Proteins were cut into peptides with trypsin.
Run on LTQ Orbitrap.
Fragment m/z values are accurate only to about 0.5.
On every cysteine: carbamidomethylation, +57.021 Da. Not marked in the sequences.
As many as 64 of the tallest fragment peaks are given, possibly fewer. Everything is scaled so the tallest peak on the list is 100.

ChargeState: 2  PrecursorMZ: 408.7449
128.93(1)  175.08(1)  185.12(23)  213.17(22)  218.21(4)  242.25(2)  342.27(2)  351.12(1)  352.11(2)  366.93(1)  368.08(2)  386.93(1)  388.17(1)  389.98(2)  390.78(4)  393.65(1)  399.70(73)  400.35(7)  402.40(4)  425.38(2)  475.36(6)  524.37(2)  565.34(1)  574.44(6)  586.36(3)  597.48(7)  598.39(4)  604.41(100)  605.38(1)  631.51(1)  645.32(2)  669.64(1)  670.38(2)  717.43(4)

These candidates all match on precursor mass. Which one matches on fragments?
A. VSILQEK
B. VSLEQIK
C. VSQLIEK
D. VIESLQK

D. Matches among the b and y ions: 2 for A, 3 for B, 2 for C and 7 for D.

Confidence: probable
Lower-ranked matches: IVESQIK [outside chance]
Labelled peaks (first sequence): y5 (604.41) | precursor-H2O 2+ (399.70) | a2 (185.12) | b2 (213.17) | y4 (475.36) | y6 (717.43) | y5-H2O (586.36) | b3 (342.27) | b6 (670.38) | y5 iso1 (605.38)